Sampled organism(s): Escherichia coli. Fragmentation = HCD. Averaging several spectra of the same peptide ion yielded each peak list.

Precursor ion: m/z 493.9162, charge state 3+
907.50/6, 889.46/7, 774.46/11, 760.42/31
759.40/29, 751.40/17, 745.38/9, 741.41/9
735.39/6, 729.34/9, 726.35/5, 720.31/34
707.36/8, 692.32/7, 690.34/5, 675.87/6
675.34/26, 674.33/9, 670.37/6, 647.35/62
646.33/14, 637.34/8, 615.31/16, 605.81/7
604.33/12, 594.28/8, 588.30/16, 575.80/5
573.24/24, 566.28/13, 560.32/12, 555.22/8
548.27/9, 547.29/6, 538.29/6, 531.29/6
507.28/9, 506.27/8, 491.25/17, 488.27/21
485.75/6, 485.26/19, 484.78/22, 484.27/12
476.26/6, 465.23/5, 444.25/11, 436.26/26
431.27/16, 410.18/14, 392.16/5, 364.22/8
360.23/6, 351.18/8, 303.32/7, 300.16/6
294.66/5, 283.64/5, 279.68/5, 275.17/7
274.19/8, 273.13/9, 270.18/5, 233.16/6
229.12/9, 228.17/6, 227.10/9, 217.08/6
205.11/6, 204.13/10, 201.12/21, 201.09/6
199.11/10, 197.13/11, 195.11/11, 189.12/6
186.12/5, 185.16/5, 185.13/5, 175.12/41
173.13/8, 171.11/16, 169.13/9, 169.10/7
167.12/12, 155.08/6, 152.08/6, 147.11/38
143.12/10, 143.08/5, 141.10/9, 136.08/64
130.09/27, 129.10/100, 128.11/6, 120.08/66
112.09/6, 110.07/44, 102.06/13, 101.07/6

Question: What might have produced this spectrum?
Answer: HGNTYFISEAGKR (confident)

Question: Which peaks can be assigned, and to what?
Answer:
175.12: y1
360.23: y3
431.27: y4
560.32: y5
647.35: y6
760.42: y7
907.50: y8
410.18: b4
573.24: b5
720.31: b6
555.22: b5-H2O
692.32: a6
102.06: immonium E
110.07: immonium H
112.09: immonium R-NH3
120.08: immonium F
136.08: immonium Y

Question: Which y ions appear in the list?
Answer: y1, y3, y4, y5, y6, y7 and y8.

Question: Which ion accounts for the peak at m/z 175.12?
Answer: m/z 175.12 is labelled y1, which refers to the last residue (R), charge 1+.